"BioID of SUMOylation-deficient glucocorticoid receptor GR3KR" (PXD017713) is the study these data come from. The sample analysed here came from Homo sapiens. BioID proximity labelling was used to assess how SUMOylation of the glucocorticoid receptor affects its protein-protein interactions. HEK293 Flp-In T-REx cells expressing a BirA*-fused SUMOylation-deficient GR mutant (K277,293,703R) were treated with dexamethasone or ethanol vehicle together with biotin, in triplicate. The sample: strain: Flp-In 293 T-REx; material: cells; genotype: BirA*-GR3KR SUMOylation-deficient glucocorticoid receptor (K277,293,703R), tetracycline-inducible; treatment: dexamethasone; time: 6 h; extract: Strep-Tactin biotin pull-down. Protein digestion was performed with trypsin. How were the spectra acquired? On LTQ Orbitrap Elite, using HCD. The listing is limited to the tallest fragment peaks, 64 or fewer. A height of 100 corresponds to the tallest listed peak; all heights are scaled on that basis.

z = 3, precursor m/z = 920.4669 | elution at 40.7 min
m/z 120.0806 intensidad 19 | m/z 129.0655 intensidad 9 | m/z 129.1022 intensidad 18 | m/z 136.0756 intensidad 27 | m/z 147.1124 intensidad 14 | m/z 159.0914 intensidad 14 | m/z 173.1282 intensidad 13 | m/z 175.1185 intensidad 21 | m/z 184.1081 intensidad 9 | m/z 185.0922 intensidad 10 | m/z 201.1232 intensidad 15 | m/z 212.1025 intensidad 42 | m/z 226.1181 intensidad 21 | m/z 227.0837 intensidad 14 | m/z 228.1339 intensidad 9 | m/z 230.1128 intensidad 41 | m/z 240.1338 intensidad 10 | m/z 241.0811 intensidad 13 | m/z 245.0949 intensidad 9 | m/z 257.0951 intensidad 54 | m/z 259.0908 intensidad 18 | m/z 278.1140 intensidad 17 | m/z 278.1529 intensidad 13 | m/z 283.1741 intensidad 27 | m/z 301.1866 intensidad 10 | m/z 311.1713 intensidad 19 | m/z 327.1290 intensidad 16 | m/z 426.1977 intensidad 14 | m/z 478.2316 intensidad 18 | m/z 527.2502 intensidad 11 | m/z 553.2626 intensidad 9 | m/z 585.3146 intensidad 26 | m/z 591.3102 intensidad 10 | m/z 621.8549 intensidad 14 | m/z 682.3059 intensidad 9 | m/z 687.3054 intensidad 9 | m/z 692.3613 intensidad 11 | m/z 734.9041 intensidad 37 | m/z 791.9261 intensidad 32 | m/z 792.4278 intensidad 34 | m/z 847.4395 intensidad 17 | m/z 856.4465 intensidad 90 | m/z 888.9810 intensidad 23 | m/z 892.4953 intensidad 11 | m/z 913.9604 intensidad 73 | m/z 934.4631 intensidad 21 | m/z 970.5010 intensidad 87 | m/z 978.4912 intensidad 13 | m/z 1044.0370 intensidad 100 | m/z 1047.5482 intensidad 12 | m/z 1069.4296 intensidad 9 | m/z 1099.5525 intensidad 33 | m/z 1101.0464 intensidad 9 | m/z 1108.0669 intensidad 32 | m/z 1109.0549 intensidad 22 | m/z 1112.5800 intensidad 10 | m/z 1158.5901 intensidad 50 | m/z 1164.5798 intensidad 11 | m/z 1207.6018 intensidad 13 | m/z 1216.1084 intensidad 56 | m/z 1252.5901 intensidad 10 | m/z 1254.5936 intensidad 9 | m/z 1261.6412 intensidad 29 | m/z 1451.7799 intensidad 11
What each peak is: 120.0806 imm(F); 129.0655 b2; 173.1282 int(TV-CO); 175.1185 y1; 201.1232 int(TV); 212.1025 b3-H2O; 230.1128 b3; 311.1713 b4-H2O; 426.1977 b5-H2O; 527.2502 b6-H2O; 585.3146 y5; 621.8549 y10++; 734.9041 y12++; 791.9261 y13++; 792.4278 y13++ isotope; 847.4395 y14-H2O++; 856.4465 y14++; 913.9604 y15++; 970.5010 y16++; 1044.0370 y17++; 1099.5525 y18-NH3++; 1108.0669 y18++; 1158.5901 y19++; 1216.1084 y20++; 1451.7799 y12-NH3
Putative peptide: AGTVDTQFIDENPELFQLRPAQNR, very high
Modifications: none; Chemical formula: C120H187N35O40; Monoisotopic mass: 2758.3675 Da; Error: +4.1 ppm; Bond coverage: 14 of 23; Source protein: Pyruvate carboxylase, mitochondrial (PC, P11498); Location: 473-496; Neutral mass: 2758.379 Da; Specificity: one end was not made by the enzyme; Stretches of unproven order: A1-G2, P13-E14, L15-R19, P20-N23